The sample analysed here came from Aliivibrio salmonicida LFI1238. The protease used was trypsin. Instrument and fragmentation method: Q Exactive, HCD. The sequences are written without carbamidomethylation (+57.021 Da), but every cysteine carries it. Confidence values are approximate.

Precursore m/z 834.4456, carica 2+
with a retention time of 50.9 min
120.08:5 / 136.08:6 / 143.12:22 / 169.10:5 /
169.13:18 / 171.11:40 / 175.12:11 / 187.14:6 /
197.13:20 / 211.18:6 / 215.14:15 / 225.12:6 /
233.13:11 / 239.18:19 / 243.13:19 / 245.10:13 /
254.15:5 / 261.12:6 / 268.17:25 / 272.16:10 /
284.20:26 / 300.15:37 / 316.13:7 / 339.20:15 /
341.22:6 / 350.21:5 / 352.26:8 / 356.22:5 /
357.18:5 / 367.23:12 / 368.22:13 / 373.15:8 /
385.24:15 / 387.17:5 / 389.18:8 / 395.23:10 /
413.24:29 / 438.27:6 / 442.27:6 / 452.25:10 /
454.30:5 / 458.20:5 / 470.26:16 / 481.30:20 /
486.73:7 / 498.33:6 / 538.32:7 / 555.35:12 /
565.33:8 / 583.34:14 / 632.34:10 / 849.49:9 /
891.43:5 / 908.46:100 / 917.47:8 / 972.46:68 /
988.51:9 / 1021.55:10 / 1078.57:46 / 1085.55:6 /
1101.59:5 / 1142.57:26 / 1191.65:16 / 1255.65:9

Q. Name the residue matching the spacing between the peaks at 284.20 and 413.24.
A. The gap comes to 129.04. The residue that fits is glutamate (E), residue mass 129.04.

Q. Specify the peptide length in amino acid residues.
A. The peptide has 14 residues.

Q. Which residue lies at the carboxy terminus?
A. R = arginine.

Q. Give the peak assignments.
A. y1 175.12; y7 972.46; y7++ 486.73; y8 1085.55; y9 1142.57; y10 1255.65; b2 171.11; b3 284.20; b4 413.24; b6 583.34; y7-CH4SO 908.46; y8-CH4SO 1021.55; y9-CH4SO 1078.57; y10-CH4SO 1191.65; b4-H2O 395.23; b6-H2O 565.33; a2 143.12; a4 385.24; a6 555.35; internal-GLP 268.17; internal-GLE 300.15; internal-LEL 356.22; immonium Y 136.08

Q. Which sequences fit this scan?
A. IGLELGLPYNM[Oxidation]LYR (confident, 99%)

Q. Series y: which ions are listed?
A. y1, y7, y8, y9 and y10.

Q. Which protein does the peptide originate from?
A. GMP synthase [glutamine-hydrolyzing] (guaA, B6EGZ6), residues 379 to 392.

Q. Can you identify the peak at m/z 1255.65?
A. It is y10 at m/z 1255.65: the last 10 residues (LGLPYNMLYR), charge 1+.

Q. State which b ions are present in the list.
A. b2, b3, b4 and b6.